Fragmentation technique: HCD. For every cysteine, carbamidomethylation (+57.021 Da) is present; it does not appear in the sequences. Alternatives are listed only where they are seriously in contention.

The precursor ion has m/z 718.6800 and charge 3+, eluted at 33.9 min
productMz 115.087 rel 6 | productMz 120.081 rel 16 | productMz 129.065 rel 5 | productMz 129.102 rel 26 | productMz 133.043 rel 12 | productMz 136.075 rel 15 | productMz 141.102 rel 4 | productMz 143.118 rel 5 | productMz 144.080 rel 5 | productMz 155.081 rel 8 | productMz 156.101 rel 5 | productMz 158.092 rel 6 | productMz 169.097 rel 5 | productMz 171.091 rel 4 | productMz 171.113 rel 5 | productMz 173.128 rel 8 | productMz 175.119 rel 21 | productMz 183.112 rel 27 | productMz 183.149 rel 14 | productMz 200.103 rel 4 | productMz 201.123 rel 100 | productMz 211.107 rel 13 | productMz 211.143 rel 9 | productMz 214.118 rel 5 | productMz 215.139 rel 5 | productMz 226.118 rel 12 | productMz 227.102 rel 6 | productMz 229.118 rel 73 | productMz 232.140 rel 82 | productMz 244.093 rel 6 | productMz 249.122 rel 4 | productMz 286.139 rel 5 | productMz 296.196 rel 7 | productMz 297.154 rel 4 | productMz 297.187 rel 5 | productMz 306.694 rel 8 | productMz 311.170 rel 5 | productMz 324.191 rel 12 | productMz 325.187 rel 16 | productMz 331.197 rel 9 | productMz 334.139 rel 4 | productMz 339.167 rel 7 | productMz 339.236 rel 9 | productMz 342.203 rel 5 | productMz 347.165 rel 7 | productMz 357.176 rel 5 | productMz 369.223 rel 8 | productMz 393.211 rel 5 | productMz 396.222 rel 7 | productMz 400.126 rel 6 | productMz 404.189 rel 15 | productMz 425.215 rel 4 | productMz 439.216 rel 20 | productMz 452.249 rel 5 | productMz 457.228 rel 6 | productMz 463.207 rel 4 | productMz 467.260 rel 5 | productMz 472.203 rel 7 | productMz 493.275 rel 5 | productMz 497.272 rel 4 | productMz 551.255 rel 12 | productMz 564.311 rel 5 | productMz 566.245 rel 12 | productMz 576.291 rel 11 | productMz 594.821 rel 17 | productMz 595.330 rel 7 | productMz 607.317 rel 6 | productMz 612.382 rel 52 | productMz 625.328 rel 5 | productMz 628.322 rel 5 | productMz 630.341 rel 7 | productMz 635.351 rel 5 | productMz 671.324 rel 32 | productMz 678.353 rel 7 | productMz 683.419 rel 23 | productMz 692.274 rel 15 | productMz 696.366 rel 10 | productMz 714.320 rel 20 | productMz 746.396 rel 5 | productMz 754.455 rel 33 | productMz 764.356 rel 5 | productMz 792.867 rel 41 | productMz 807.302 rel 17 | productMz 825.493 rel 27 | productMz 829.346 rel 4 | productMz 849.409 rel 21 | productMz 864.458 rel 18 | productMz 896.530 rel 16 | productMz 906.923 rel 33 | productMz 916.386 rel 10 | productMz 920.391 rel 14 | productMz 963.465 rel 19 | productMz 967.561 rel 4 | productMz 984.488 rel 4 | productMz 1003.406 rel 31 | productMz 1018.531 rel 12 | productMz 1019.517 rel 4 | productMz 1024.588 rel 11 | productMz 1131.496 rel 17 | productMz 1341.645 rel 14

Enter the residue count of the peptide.
The peptide has 20 residues.

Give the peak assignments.
| m/z | ion |
|---|---|
| 175.12 | y1 |
| 232.14 | y2 |
| 347.17 | y3 |
| 404.19 | y4 |
| 551.26 | y5 |
| 714.32 | y6 |
| 829.35 | y7 |
| 916.39 | y8 |
| 1003.41 | y9 |
| 1131.50 | y10 |
| 1341.65 | y12 |
| 671.32 | y12++ |
| 764.36 | y14++ |
| 792.87 | y15++ |
| 849.41 | y16++ |
| 906.92 | y17++ |
| 963.47 | y18++ |
| 229.12 | b2 |
| 342.20 | b3 |
| 457.23 | b4 |
| 158.09 | y1-NH3 |
| 211.11 | b2-H2O |
| 324.19 | b3-H2O |
| 439.22 | b4-H2O |
| 201.12 | a2 |
| 143.12 | internal-LG-CO |
| 171.11 | internal-LG |
| 183.15 | internal-PI-CO |
| 211.14 | internal-PI |
| 227.10 | internal-EP |
| 244.09 | internal-GGE |
| 286.14 | internal-DLG |
| 339.24 | internal-PIK |
| 357.18 | internal-LGGE |
| 120.08 | immonium F |
| 136.08 | immonium Y |

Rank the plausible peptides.
1. EVIDLGGEPIKSSDYFGN[Deamidated]GR	fairly confident, 90%

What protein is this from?
Pancreatic alpha-amylase (AMY2A, P04746), residues 248 to 267 (not unique: other genes encoding it, 4).

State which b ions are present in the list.
b2, b3 and b4.

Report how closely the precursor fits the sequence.
With a calculated m/z of 718.6832, the error comes to -4.4 ppm.